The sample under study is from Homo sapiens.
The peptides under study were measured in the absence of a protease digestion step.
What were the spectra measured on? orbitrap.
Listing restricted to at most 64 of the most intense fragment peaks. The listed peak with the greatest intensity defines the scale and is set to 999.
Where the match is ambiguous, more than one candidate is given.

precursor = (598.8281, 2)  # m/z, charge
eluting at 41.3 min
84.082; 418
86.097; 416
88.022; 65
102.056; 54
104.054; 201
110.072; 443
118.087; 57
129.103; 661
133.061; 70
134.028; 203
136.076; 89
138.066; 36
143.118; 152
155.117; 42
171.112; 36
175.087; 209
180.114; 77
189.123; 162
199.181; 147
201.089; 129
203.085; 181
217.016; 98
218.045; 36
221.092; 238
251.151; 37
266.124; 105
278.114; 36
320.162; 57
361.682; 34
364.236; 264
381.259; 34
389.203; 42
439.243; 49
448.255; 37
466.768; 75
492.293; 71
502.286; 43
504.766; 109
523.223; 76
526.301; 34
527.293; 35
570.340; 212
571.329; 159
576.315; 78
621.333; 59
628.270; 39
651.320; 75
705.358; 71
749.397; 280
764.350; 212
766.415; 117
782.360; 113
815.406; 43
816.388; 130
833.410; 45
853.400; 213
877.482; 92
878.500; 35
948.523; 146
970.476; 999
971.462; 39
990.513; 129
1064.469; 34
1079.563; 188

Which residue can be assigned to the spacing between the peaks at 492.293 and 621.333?
It works out to 129.040, which fits glutamate (E) (residue mass 129.043).

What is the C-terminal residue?
Valine, symbol V.

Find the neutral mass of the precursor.
Multiplying (m/z − 1.00728) by 2 gives a neutral mass of 1195.642 Da.

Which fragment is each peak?
y1 = 118.087 | y2 = 189.123 | y3 = 320.162 | y4 = 448.255 | y6 = 576.315 | y7 = 705.358 | y8 = 833.410 | y9 = 970.476 | b3 = 364.236 | b4 = 492.293 | b5 = 621.333 | b7 = 749.397 | b8 = 877.482 | b8++ = 439.243 | b9++ = 504.766 | b10 = 1079.563 | y2-H2O = 171.112 | y8-H2O = 815.406 | y8-NH3 = 816.388 | b9-H2O = 990.513 | a2 = 199.181 | int(MA-CO) = 175.087 | int(MA) = 203.085 | int(LH) = 251.151 | int(HQ) = 266.124 | Imm-K-NH3 = 84.082 | Imm-L/I = 86.097 | Imm-E = 102.056 | Imm-M = 104.054 | Imm-H = 110.072

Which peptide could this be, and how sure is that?
LLHQEGAKMAV [99%]

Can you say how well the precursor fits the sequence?
m/z (calc) = 598.8264; error = +2.8 ppm.

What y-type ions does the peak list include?
y1, y2, y3, y4, y6, y7, y8 and y9.